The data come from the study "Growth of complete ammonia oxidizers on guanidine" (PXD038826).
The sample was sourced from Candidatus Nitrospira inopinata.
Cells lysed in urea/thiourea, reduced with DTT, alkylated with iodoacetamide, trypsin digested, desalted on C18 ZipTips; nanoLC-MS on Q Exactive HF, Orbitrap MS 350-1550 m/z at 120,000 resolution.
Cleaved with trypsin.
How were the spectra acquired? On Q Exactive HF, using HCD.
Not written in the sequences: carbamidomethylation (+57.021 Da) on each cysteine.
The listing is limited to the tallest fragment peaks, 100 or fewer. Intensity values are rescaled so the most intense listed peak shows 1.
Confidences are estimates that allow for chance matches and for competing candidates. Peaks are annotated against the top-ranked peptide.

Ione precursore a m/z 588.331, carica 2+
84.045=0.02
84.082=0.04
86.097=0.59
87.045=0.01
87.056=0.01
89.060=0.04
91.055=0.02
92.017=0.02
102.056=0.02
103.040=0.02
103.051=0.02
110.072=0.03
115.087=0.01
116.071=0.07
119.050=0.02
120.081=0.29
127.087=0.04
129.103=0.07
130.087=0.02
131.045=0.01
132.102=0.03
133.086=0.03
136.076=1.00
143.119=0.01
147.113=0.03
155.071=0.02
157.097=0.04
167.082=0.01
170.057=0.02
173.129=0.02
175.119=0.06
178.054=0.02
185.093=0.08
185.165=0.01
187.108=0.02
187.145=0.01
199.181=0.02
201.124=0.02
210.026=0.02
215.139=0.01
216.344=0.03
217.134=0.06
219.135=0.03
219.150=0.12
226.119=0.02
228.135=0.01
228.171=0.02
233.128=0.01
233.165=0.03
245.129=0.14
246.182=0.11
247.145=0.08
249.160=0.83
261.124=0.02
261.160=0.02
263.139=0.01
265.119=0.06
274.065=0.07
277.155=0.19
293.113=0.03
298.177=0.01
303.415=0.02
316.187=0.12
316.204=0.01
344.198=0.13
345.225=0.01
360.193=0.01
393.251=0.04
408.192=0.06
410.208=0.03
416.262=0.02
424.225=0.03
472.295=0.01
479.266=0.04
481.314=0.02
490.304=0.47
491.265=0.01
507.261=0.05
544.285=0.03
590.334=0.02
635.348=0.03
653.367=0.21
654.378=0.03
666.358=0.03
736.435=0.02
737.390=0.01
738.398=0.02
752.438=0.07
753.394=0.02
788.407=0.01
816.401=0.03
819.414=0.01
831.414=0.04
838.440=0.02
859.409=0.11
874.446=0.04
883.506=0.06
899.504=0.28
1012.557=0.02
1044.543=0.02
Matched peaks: {"147.113": "y1 +K", "246.182": "y2 +V", "393.251": "y3 +F", "490.304": "y4 +P", "653.367": "y5 +Y", "752.438": "y6 +V", "899.504": "y7 +F", "277.155": "b2 +YI", "424.225": "b3 +F", "129.103": "y1-H2O", "130.087": "y1-NH3", "228.171": "y2-H2O", "472.295": "y4-H2O", "249.160": "a2", "217.134": "int PF-CO", "219.150": "int FV-CO", "233.128": "int YP-CO", "233.165": "int IF-CO", "245.129": "int PF", "247.145": "int FV", "261.124": "int YP", "261.160": "int IF", "263.139": "int VY", "344.198": "int PFV", "360.193": "int VYP", "408.192": "int YPF", "410.208": "int FVY", "507.261": "int FVYP", "84.082": "Imm-K-NH3", "86.097": "Imm-L/I", "120.081": "Imm-F", "136.076": "Imm-Y"}
Suggested sequence: YIFVYPFVK
Probability correct: 0.99
Calculated mass: 1174.6427 Da
Backbone bonds with an ion: 7 of 8
Species: Candidatus Nitrospira
Observed mass: 1174.647 Da
Stretches of unproven order: Y1-I2